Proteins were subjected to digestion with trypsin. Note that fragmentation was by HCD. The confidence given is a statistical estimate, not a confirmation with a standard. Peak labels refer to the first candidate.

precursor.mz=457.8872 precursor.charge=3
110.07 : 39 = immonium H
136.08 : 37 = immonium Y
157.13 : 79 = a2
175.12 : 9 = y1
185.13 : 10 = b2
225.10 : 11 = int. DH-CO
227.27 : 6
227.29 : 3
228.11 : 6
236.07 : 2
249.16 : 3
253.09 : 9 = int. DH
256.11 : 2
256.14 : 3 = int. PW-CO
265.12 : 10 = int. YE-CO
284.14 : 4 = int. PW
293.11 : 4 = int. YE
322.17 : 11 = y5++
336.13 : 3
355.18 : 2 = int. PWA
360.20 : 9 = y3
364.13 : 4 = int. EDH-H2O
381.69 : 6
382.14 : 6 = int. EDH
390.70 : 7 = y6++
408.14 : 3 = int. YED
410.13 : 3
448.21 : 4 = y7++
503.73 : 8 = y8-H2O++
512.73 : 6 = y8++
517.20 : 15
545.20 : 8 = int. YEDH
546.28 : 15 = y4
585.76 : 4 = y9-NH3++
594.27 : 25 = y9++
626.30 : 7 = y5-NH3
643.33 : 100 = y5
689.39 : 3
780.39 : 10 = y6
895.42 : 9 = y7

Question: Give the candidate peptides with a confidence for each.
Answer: AIYEDHPWANR
Probability: 0.99

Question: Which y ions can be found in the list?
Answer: y1, y3, y4, y5, y6, y7, y8 and y9.

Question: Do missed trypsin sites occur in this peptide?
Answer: No site was missed.